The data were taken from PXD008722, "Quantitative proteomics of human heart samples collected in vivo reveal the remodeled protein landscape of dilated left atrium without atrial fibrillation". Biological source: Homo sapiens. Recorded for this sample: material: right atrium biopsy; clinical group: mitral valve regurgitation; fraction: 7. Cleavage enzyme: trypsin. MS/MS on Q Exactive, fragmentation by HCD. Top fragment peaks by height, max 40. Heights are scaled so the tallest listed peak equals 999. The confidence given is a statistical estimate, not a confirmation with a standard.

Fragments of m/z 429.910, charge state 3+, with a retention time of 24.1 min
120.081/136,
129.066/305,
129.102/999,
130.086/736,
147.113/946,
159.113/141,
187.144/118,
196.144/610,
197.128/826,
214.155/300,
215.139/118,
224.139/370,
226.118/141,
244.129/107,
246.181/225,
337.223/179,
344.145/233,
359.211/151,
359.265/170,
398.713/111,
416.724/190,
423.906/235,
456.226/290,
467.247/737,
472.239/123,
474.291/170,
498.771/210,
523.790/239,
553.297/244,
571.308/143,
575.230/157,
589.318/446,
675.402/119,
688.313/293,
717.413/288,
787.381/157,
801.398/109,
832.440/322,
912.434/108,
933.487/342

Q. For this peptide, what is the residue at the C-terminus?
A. K (lysine).

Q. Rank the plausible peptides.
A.
- QIITDKDDLVK: 99%

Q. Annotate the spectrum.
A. y1-H2O (129.102); y1 (147.113); int(IT-H2O) (197.128); y8²⁺ (467.247); y1-NH3 (130.086); y5 (589.318); b2-H2O (224.139); y8 (933.487); y7 (832.440); a2 (214.155); b8-H2O²⁺ (456.226); y6 (717.413); b5-H2O (553.297); y9²⁺ (523.790); precursor-H2O³⁺ (423.906); int(DDL) (344.145); y2 (246.181); y7²⁺ (416.724); b3-H2O (337.223); y3 (359.265); y4 (474.291); y6²⁺ (359.211); b5 (571.308); int(KDDL) (472.239); int(IT-CO) (187.144); int(IT) (215.139); b7-H2O²⁺ (398.713); b8-NH3 (912.434); int(DK) (244.129)

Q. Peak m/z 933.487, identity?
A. m/z 933.487, ion y8, the last 8 residues (TDKDDLVK), charge 1+.